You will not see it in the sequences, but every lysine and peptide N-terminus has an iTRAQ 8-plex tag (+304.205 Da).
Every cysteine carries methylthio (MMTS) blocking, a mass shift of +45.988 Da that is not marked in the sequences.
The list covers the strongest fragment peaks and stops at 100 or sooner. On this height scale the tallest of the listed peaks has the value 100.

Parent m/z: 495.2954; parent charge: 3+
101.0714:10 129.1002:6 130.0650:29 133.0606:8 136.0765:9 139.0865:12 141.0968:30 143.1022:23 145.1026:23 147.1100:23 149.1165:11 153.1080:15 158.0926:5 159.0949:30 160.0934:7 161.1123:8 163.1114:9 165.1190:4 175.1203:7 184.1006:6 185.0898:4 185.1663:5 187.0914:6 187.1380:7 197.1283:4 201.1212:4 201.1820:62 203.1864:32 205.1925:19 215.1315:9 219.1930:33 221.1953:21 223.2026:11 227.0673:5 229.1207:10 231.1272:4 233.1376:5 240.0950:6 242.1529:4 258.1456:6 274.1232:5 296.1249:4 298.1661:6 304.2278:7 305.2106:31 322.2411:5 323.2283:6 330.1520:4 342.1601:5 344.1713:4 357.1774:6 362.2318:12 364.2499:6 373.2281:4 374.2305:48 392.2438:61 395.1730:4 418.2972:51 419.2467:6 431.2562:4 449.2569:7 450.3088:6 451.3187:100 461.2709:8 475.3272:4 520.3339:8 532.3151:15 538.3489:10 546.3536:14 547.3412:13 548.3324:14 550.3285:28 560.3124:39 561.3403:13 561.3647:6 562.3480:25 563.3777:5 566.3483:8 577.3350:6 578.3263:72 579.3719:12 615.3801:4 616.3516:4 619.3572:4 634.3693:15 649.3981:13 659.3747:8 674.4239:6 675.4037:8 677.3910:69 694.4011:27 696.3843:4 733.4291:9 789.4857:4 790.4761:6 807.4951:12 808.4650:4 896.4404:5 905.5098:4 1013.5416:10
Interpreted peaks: immonium Q (101.0714); intact tag (305.2106); int IDQ (357.1774); a1 (364.2499); b1 (392.2438); y1 (451.3187); a2 (550.3285); b2-18 (560.3124); y2-18 (561.3647); y2-17 (562.3480); b2 (578.3263); y2 (579.3719); a3 (649.3981); b3-18 (659.3747); b3 (677.3910); y3 (694.4011); y4-18 (789.4857); b4 (790.4761); y4 (807.4951); b5 (905.5098)
Best hit: SWVIDQK 99%
Mods: only the fixed ones | Elemental formula: C54[13C]14H110N16[15N]2O18 | Precursor error: -0.8 ppm | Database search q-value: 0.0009 | Source protein: Obg-like ATPase 1 (OLA1, Q9NTK5) | Residues: 191-197 | Observed mass: 1482.864 Da | Order taken from the database: none

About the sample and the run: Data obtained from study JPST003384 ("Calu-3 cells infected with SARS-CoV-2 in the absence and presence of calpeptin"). Taxon: Homo sapiens. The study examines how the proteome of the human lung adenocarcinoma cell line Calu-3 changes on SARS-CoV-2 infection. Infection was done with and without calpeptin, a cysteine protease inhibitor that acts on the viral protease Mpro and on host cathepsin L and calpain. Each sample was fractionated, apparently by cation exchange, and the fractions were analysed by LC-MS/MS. Conditions of this sample: strain: Calu-3; material: cells. enzyme=trypsin. Mass spectrometer: TripleTOF 5600.